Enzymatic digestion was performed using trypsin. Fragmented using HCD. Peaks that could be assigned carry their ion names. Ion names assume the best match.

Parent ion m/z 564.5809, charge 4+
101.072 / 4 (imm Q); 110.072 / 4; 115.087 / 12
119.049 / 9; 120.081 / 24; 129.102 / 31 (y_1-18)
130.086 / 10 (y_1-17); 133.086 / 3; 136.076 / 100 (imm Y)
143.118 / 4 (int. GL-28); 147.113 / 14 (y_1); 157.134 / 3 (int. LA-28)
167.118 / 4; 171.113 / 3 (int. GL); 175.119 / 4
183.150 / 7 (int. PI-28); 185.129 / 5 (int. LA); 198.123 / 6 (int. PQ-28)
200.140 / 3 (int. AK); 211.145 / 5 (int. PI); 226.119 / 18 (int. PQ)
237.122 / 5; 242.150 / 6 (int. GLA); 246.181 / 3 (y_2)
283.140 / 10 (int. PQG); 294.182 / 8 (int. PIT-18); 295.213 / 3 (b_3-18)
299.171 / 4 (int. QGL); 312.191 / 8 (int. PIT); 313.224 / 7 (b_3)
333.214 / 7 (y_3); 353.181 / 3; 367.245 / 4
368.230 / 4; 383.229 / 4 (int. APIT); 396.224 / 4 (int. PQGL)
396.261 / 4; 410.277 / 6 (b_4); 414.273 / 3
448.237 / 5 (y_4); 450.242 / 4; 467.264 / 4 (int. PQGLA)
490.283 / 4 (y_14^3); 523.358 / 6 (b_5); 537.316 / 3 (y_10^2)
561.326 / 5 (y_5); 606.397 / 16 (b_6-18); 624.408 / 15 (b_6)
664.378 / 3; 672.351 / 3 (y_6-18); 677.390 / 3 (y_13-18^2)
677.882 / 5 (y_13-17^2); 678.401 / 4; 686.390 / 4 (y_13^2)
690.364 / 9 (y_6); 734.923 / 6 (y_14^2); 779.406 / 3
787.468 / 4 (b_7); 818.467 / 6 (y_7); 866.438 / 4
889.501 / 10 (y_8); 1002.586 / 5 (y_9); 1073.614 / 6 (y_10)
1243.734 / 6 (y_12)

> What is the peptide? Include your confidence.
KLAPITYPQGLALAKEIDSVK
Confidence: secure
Not ruled out: none found
Looks chimeric with: RPLPLTFSDTLQFR, 3+, precursor 564.31. Ions: y_1 175.12, b_3 367.25, y_5 664.38, y_6 779.41, y_7 866.44